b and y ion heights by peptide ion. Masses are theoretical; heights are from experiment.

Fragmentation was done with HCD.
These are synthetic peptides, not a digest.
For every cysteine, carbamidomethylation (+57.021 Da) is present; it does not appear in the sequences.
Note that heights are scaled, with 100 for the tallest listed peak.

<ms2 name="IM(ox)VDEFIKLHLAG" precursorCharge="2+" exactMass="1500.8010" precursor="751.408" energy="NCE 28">
<mz>261.127 1241.689 678.373 621.831 713.892 694.866 638.398 1142.620 360.195 397.219 898.551 475.222 1027.594 621.348 1105.596 510.303 604.265 260.160 864.417 571.814 992.512 147.076</mz>
<relInt>100 53 50 48 39 35 32 30 24 20 18 16 14 12 11 10 10 9 8 3 3 1</relInt>
<ion>"b2" "y11" "b11++" "b10++" "b12++" "y12++" "y6" "y10" "b3" "y4" "y8" "b4" "y9" "y11++" "b9" "y5" "b5" "y3" "b7" "y10++" "b8" "y2"</ion>
</ms2>

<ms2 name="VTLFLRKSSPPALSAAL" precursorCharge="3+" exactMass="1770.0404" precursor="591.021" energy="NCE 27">
<mz>132.102 784.962 820.480 203.139 749.443 785.969 649.385 705.927 201.123 730.461 1032.620 314.207 461.276 836.493 565.340 574.360 642.382 274.176 361.208</mz>
<relInt>100 92 89 50 43 41 33 22 18 6 5 4 4 4 3 3 3 2 2</relInt>
<ion>"y1" "b15++" "b16++" "y2" "b14++" "y15++" "b12++" "b13++" "b2" "b6" "b9" "b3" "b4" "y16++" "b10++" "b5" "y7" "y3" "y4"</ion>
</ms2>

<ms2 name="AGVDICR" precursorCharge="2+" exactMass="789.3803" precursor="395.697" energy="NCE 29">
<mz>563.261 448.234 719.350 662.329 335.150 129.066 175.119 228.134 331.668 343.161</mz>
<relInt>100 33 29 15 12 9 8 4 3 1</relInt>
<ion>"y4" "y3" "y6" "y5" "y2" "b2" "y1" "b3" "y5++" "b4"</ion>
</ms2>

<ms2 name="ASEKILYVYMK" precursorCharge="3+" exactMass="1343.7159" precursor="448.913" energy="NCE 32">
<mz>441.217 278.153 529.298 147.113 540.285 703.348 816.432 642.382 929.516 416.214 159.076 805.445 637.347 1057.611 221.112 288.119 270.646 352.178 403.226 534.292 904.514</mz>
<relInt>100 71 70 65 64 52 41 39 26 21 16 16 10 6 3 3 2 2 1 1 1</relInt>
<ion>"y3" "y2" "b5" "y1" "y4" "y5" "y6" "b6" "y7" "b4" "b2" "b7" "y10++" "y8" "y3++" "b3" "y4++" "y5++" "b7++" "b9++" "b8"</ion>
</ms2>

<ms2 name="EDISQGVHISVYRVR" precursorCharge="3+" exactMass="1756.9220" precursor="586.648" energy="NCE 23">
<mz>700.891 593.352 657.375 757.434 245.077 515.301 358.161 564.835 814.947 390.230 445.193 446.772 175.119 573.251</mz>
<relInt>100 74 31 31 28 17 8 7 6 4 3 3 2 2</relInt>
<ion>"y12++" "y4" "y11++" "y13++" "b2" "y8++" "b3" "y9++" "y14++" "y6++" "b4" "y7++" "y1" "b5"</ion>
</ms2>

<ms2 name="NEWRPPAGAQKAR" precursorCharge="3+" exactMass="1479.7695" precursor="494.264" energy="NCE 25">
<mz>619.349 653.836 683.871 526.310 244.093 448.259 630.368 175.119 502.310 586.273 374.251 246.156 287.177 293.640 315.688 490.241 573.347 851.416 426.212 430.172 454.722 554.270 701.405 895.511</mz>
<relInt>100 65 18 15 14 9 5 4 4 4 3 2 2 2 2 2 2 2 1 1 1 1 1 1</relInt>
<ion>"y11++" "b12++" "y12++" "y10++" "b2" "y9++" "y6" "y1" "y4" "b4" "y3" "y2" "y5++" "b4++" "y6++" "b9++" "y5" "b7" "b7++" "b3" "b8++" "b10++" "y7" "y9"</ion>
</ms2>

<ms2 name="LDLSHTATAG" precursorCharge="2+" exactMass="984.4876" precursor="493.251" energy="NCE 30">
<mz>229.118 757.384 872.411 738.378 644.300 667.341 557.268 566.293 248.124 342.202 369.693 420.209 334.174 379.196</mz>
<relInt>100 71 66 57 36 27 17 16 8 8 7 7 6 3</relInt>
<ion>"b2" "y8" "y9" "b7" "y7" "b6" "y6" "b5" "y3" "b3" "b7++" "y5" "b6++" "y8++"</ion>
</ms2>

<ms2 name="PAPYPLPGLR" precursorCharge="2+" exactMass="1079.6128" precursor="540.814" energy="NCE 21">
<mz>456.769 652.414 912.530 169.097 492.287 429.213 815.477 326.711 442.277 983.567 266.150 408.242</mz>
<relInt>100 28 28 13 7 6 3 2 2 2 1 1</relInt>
<ion>"y8++" "y6" "y8" "b2" "y9++" "b4" "y7" "y6++" "y4" "y9" "b3" "y7++"</ion>
</ms2>

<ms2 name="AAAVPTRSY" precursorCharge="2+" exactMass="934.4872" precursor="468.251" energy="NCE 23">
<mz>623.315 214.119 313.187 793.420 312.161 143.081 722.383 361.695</mz>
<relInt>100 28 20 10 9 6 6 3</relInt>
<ion>"y5" "b3" "b4" "y7" "y5++" "b2" "y6" "y6++"</ion>
</ms2>

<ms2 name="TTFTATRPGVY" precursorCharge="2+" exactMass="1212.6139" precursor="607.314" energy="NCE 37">
<mz>864.457 763.410 1011.526 692.373 435.224 203.103 182.081 591.325 779.405 281.150 350.171 451.219 1112.573 338.171</mz>
<relInt>100 77 71 41 30 27 14 10 5 4 3 2 2 1</relInt>
<ion>"y8" "y7" "y9" "y6" "y4" "b2" "y1" "y5" "b7" "y2" "b3" "b4" "y10" "y3"</ion>
</ms2>

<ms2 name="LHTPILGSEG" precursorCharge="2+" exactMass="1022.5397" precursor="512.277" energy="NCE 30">
<mz>352.198 562.335 251.150 819.472 732.440 205.082 675.419 338.213 292.114 349.135 462.219</mz>
<relInt>100 85 53 41 37 31 31 22 20 20 20</relInt>
<ion>"b3" "b5" "b2" "b8" "b7" "y2" "b6" "b6++" "y3" "y4" "y5"</ion>
</ms2>

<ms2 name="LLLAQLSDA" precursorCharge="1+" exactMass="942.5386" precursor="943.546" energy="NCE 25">
<mz>539.355 652.439 533.257 340.259 854.498 411.297 739.471 604.294 227.175 717.378 405.198 292.114 205.082 830.462</mz>
<relInt>100 84 41 31 31 28 25 23 19 17 9 4 2 2</relInt>
<ion>"b5" "b6" "y5" "b3" "b8" "b4" "b7" "y6" "b2" "y7" "y4" "y3" "y2" "y8"</ion>
</ms2>